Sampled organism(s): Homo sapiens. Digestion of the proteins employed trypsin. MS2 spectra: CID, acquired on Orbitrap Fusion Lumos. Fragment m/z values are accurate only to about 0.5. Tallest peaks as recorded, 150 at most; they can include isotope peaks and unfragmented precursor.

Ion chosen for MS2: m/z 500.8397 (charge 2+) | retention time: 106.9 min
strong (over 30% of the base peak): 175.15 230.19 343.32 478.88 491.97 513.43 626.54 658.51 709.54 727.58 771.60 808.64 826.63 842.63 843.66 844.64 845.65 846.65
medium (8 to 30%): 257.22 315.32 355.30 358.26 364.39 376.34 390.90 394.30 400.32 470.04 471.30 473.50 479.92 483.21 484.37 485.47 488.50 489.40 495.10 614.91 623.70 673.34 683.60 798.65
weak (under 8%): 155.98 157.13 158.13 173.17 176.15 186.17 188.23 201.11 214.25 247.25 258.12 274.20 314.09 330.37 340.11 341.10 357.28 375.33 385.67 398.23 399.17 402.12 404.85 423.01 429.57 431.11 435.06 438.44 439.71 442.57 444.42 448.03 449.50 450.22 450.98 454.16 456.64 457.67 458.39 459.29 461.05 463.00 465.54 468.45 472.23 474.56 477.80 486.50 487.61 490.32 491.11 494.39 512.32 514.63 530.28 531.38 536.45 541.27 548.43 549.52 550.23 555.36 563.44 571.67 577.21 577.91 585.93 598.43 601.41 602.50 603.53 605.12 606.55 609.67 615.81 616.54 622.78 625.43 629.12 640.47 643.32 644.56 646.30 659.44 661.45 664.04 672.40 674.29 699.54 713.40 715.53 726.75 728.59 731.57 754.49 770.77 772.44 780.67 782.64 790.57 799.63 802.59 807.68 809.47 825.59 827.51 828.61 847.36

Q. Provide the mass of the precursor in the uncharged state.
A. 999.665 Da, obtained as 2 × (m/z − 1.00728).

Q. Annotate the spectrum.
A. 175.15 (y1 +R); 274.20 (y2 +V); 375.33 (y3 +T); 488.50 (y4 +L); 601.41 (y5 +I); 658.51 (y6 +G); 343.32 (b1 +[+229.1629]-L); 400.32 (b2 +G); 513.43 (b3 +I); 626.54 (b4 +L); 727.58 (b5 +T); 826.63 (b6 +V); 158.13 (y1-NH3); 257.22 (y2-NH3); 357.28 (y3-H2O); 358.26 (y3-NH3); 640.47 (y6-H2O); 709.54 (b5-H2O); 808.64 (b6-H2O); 315.32 (a1); 485.47 (a3); 798.65 (a6); 491.97 (p-H2O++); 602.50 (y5 isotope); 659.44 (y6 isotope); 728.59 (b5 isotope); 809.47 (b6-H2O isotope); 827.51 (b6 isotope)

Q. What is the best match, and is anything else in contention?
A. [+229.1629]-LGILTVR
Confidence in the match: 99%

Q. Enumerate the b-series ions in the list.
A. b1, b2, b3, b4, b5 and b6.

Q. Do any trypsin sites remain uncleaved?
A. No site was missed.

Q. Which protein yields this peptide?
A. TELO2-interacting protein 2 (TTI2, Q6NXR4), residues 373 to 379.

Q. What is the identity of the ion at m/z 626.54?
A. The peak at m/z 626.54 belongs to b4, i.e. the first 4 residues (LGIL), charge 1+.